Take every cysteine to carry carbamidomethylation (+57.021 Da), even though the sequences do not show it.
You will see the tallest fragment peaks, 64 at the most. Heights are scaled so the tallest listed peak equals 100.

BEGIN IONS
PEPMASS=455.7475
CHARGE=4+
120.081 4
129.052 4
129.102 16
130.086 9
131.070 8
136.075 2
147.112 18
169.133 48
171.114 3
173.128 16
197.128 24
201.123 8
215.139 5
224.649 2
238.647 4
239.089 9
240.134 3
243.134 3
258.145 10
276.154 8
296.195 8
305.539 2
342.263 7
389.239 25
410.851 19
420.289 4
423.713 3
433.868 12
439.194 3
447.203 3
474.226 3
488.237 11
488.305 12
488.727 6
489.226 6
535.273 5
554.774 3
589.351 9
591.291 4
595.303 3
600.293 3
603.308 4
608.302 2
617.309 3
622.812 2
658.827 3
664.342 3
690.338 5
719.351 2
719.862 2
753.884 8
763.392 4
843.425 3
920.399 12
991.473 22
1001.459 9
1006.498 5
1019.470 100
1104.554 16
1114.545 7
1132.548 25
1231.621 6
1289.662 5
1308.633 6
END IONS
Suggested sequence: VPVPTGSLTELVTVLEK, carrying a calcium ion in place of two protons (+37.947 Da) at an undetermined site
Match confidence: very likely, 90%
Next best: none in contention
Peak annotations: 129.102 (y1-H2O+) | 130.086 (y1-NH3+) | 147.112 (y1+) | 169.133 (a2+) | 173.128 (internal-SL-CO) | 197.128 (b2+) | 201.123 (internal-SL) | 215.139 (internal-LT) | 243.134 (internal-LE) | 258.145 (y2-H2O+) | 276.154 (y2+) | 296.195 (b3+) | 389.239 (y3+) | 488.305 (y4+) | 535.273 (y9++) | 589.351 (y5+) | 753.884 (y14-H2O++) | 991.473 (a10+) | 1001.459 (b10-H2O+) | 1019.470 (b10+) | 1104.554 (a11+) | 1114.545 (b11-H2O+) | 1132.548 (b11+) | 1231.621 (b12+)

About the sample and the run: Cleavage enzyme: trypsin. Acquisition instrument: Q Exactive. Fragment m/z values are singly charged equivalents where a charge could be assigned, and as recorded otherwise.